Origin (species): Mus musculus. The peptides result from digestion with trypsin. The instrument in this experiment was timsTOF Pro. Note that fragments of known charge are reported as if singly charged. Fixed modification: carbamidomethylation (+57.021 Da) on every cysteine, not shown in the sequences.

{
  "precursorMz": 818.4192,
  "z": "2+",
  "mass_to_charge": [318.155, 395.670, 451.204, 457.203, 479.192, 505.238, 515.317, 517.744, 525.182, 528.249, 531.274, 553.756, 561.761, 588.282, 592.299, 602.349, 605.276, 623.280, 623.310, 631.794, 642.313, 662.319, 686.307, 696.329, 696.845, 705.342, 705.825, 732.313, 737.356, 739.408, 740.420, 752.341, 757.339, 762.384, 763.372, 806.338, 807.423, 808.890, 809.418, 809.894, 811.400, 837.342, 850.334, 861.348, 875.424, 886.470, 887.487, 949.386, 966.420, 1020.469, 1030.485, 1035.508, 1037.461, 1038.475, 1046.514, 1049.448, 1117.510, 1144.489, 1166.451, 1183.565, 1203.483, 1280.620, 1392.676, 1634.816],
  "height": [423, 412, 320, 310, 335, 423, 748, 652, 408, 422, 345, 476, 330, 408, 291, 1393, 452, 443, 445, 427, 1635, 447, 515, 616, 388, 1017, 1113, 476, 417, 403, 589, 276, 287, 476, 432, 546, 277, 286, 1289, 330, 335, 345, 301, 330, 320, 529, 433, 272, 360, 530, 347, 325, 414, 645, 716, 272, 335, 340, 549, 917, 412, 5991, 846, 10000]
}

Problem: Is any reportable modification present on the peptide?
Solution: No reportable modification.

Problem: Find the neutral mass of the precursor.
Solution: The value is 1634.824 Da, the product of (m/z − 1.00728) and 2.

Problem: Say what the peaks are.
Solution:
y5	515.317
b8^2+	517.744
y10^2+	592.299
y6	602.349
y12-18^2+	696.329
b12^2+	696.845
y12^2+	705.342
y7	739.408
precursor-18^2+	809.418
precursor-17^2+	809.894
y8	886.470
y9	1046.514
y10	1183.565
y11	1280.620
b12	1392.676

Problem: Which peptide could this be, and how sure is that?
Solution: LLEPHCFHSSLAPK (secure, 99%)